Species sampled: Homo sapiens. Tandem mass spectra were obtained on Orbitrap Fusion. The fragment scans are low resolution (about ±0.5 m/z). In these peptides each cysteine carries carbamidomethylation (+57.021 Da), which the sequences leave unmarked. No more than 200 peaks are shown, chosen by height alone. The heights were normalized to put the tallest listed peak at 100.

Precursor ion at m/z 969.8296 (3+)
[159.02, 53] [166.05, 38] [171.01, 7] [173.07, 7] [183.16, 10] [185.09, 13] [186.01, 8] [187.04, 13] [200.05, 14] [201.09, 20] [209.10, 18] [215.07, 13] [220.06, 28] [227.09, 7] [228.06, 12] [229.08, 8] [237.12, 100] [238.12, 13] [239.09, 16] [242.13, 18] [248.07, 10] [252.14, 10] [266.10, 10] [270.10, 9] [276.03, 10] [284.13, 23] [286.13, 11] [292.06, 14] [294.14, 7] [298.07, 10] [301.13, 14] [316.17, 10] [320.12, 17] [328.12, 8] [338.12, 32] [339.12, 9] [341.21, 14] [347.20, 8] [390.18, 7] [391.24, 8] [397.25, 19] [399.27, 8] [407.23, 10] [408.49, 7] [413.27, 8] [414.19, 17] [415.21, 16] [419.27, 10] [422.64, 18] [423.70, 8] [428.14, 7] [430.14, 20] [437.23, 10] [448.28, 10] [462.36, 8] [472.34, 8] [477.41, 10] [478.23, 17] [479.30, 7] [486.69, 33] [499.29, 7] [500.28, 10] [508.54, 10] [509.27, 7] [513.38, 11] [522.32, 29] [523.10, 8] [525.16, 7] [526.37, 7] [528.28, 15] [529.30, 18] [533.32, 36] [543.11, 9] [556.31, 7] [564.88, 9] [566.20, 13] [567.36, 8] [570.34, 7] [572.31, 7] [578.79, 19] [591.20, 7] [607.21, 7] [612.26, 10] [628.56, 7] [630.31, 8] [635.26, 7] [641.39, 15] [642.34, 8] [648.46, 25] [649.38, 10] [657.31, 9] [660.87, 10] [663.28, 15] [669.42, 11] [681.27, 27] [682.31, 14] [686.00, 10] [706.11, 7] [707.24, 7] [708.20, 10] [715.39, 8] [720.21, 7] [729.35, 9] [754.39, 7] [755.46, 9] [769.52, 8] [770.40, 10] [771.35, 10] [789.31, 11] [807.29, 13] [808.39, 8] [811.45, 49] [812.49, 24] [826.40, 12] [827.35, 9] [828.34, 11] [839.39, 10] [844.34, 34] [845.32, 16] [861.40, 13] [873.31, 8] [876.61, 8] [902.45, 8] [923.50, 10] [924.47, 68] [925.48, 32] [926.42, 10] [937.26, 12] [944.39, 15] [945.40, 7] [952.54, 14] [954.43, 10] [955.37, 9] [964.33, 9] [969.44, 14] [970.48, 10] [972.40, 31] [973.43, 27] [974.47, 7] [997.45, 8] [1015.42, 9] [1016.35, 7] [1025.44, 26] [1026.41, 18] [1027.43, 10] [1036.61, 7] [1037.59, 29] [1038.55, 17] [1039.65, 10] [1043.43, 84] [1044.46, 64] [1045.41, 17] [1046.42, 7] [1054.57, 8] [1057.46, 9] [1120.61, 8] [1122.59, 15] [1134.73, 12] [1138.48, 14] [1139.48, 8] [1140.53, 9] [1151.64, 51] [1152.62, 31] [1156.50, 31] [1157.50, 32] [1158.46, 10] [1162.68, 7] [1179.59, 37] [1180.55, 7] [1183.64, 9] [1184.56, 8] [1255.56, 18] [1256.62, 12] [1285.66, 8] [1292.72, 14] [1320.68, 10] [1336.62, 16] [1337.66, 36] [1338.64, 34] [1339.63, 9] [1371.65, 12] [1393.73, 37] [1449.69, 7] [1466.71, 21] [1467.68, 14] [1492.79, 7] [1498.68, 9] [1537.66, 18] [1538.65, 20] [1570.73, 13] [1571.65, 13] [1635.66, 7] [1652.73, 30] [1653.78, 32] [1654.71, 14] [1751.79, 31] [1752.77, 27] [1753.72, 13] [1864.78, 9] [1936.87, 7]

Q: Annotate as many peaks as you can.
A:
159.02  imm. W
209.10  a2
237.12  b2
266.10  y2-H2O
284.13  y2
320.12  b3-H2O
338.12  b3
341.21  b6^2
397.25  y3
422.64  b7^2
437.23  b4
486.69  b8^2
522.32  b9^2
533.32  y4
566.20  b5
630.31  y5-H2O
648.46  y5
649.38  y5 M+1
663.28  b6-H2O
681.27  b6
682.31  b6 M+1
686.00  b12^2
769.52  y12^2
811.45  y6
812.49  y6 M+1
844.34  b7
845.32  b7 M+1
876.61  y14^2
924.47  y7
925.48  y7 M+1
944.39  a8
954.43  b8-H2O
972.40  b8
1015.42  a9
1025.44  b9-H2O
1037.59  y8
1038.55  y8 M+1
1043.43  b9
1044.46  b9 M+1
1138.48  b10-H2O
1151.64  y9
1152.62  y9 M+1
1156.50  b10
1162.68  y19-H2O^2
1255.56  b11
1256.62  b11 M+1
1285.66  y21^2
1320.68  y10-NH3
1336.62  y22^2
1337.66  y10
1338.64  y10 M+1
1449.69  y11-NH3
1466.71  y11
1467.68  y11 M+1
1570.73  b14
1571.65  b14 M+1
1652.73  y13
1653.78  y13 M+1
1751.79  y14
1752.77  y14 M+1

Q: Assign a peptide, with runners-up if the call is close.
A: VHTVEDYQAIVDAEWNILYDK(+8)LEK(+8)
Est. probability: 0.99

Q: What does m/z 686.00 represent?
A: m/z 686.00 is b12^2: the first 12 residues (VHTVEDYQAIVD), charge 2+.